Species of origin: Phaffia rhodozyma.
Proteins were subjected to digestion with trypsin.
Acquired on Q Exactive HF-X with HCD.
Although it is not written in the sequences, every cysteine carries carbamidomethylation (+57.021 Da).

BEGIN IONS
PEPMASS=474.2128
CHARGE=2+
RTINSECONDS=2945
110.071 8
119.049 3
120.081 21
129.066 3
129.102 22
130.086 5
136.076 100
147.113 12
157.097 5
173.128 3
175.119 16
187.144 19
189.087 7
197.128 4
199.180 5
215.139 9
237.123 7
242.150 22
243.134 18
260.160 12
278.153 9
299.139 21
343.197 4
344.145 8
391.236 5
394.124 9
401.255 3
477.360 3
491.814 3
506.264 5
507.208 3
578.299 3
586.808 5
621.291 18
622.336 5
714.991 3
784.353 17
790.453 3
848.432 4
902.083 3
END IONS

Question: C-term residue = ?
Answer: K (lysine).

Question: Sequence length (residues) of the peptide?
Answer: It contains 7 residues.

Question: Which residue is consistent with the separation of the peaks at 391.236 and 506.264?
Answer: The gap is 115.028, which matches aspartate (D), residue mass 115.027.

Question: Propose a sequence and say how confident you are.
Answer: YYDDLMK
Match confidence: 0.99

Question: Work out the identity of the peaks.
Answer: 129.102: y1-H2O+, 130.086: y1-NH3+, 136.076: Imm-Y, 147.113: y1+, 278.153: y2+, 299.139: a2+, 344.145: int DDL, 391.236: y3+, 394.124: int YDD, 506.264: y4+, 507.208: int YDDL, 621.291: y5+, 784.353: y6+

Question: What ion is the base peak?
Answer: Peak at m/z 136.076, assigned Imm-Y: the immonium ion of tyrosine.